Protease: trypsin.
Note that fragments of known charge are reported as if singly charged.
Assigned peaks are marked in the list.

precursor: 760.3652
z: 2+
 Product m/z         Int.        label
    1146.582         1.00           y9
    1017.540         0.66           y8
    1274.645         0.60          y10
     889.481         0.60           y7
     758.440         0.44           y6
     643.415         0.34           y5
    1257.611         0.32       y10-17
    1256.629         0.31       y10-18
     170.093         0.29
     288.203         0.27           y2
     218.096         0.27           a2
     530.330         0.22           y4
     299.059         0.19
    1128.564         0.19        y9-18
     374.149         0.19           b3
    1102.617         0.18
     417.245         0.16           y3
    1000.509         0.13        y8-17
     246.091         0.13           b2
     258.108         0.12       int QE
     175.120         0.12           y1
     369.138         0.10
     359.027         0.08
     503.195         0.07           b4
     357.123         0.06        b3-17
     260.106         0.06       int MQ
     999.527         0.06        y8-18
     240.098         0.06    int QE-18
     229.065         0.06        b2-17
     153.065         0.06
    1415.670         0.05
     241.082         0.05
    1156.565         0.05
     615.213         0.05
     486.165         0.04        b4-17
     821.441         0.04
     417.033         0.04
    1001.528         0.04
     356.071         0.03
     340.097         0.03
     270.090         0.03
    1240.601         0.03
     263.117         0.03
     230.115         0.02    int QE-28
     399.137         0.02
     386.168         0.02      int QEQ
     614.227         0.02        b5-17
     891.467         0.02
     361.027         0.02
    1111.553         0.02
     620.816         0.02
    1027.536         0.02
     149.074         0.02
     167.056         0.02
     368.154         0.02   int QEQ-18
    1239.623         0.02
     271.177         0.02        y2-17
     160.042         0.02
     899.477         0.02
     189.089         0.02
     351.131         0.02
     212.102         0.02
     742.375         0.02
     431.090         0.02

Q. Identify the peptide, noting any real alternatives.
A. NMQEQMDILELR
Match confidence: 0.99

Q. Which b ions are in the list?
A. b2, b3 and b4.

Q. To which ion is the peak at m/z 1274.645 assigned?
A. m/z 1274.645, ion y10, the last 10 residues (QEQMDILELR), charge 1+.